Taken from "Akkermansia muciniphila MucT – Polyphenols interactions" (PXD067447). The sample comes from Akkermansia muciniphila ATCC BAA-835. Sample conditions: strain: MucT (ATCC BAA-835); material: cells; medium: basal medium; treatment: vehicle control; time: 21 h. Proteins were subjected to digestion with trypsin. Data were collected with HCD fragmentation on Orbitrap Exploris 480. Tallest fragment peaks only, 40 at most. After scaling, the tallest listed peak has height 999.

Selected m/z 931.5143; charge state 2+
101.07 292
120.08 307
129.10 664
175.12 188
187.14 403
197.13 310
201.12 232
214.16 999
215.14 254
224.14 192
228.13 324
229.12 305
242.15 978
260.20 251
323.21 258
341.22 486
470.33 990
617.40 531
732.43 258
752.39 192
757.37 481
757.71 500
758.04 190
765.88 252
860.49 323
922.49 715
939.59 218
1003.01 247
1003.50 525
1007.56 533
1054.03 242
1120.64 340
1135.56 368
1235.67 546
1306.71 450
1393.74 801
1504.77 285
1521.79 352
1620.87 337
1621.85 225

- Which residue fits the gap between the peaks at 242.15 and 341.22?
  Gap: 99.07 | Match: valine (V) | Residue mass: 99.07

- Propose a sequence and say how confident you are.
  QIVQSADLFQDFPIIK
Posterior probability: 0.90

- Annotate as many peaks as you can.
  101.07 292 a1
120.08 307 F immonium
129.10 664 y1-H2O
175.12 188 ?
187.14 403 ?
197.13 310 ?
201.12 232 internal-DL-CO
214.16 999 a2
215.14 254 ?
224.14 192 b2-H2O
228.13 324 internal-VQ
229.12 305 internal-DL
242.15 978 b2
260.20 251 y2
323.21 258 b3-H2O
341.22 486 b3
470.33 990 y4
617.40 531 y5
732.43 258 y6
752.39 192 ?
757.37 481 ?
757.71 500 ?
758.04 190 ?
765.88 252 ?
860.49 323 y7
922.49 715 ?
939.59 218 ?
1003.01 247 ?
1003.50 525 ?
1007.56 533 y8
1054.03 242 ?
1120.64 340 y9
1135.56 368 ?
1235.67 546 y10
1306.71 450 y11
1393.74 801 y12
1504.77 285 y13-NH3
1521.79 352 y13
1620.87 337 y14
1621.85 225 ?

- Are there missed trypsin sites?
  No.

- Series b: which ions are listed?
  b2 and b3.

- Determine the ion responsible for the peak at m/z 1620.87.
  At m/z 1620.87 the ion is y14, which denotes the last 14 residues (VQSADLFQDFPIIK), charge 1+.

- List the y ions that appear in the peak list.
  y2, y4, y5, y6, y7, y8, y9, y10, y11, y12, y13 and y14.